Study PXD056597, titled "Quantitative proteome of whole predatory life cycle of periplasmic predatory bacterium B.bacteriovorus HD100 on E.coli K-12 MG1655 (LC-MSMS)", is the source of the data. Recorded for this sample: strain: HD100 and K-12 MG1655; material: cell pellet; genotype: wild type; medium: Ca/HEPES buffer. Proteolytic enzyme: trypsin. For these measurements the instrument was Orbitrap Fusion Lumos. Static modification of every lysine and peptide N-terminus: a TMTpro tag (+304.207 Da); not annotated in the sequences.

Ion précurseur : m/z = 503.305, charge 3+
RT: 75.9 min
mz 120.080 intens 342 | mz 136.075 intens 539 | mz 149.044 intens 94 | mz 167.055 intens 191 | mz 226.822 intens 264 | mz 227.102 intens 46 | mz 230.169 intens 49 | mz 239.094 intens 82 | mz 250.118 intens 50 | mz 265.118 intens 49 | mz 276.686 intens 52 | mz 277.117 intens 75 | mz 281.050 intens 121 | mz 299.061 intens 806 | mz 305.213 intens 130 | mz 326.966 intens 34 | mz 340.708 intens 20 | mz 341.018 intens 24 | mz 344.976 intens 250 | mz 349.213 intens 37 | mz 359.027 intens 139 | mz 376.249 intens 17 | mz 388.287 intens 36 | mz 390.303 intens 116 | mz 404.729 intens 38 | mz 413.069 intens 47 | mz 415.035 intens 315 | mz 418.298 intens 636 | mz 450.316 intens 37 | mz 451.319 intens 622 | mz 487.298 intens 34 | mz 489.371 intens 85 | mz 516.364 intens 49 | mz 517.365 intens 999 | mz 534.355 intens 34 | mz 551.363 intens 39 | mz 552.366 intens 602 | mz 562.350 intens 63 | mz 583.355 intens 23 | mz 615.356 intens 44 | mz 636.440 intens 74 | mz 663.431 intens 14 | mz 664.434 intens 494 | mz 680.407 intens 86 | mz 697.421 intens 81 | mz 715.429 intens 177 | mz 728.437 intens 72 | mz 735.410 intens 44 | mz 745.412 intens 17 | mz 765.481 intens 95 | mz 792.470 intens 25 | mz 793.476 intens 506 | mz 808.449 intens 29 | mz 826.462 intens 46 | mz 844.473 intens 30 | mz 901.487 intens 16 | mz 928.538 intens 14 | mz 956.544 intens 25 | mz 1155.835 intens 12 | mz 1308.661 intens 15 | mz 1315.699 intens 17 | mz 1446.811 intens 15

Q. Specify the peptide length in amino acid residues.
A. The peptide is 7 residues long.

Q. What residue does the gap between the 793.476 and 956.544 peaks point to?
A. Here the gap is 163.068, a match for tyrosine (Y) with its residue mass of 163.063.

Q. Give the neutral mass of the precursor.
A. By the relation M = (m/z − 1.00728) × 3, M is 1506.893 Da.

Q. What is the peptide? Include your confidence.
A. LVFEYTK
ID confidence: 0.99

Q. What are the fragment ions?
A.
120.080  immonium F
136.075  immonium Y
265.118  int(YT)
276.686  y2^2+
277.117  int(FE)
305.213  tag ion
349.213  y3-H2O^2+
390.303  a1
418.298  b1
451.319  y1
489.371  a2
517.365  b2
534.355  y2-H2O
552.366  y2
636.440  a3
664.434  b3
697.421  y3-H2O
715.429  y3
765.481  a4
793.476  b4
826.462  y4-H2O
844.473  y4
928.538  a5
956.544  b5

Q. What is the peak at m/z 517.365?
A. The signal at m/z 517.365 corresponds to b2, namely the first 2 residues (LV), charge 1+.

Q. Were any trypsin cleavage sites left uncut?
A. Zero.

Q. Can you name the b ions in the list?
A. b1, b2, b3, b4 and b5.

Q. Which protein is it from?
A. Ribosome maturation factor RimP (rimP, Q6MMS8), residues 164 to 170.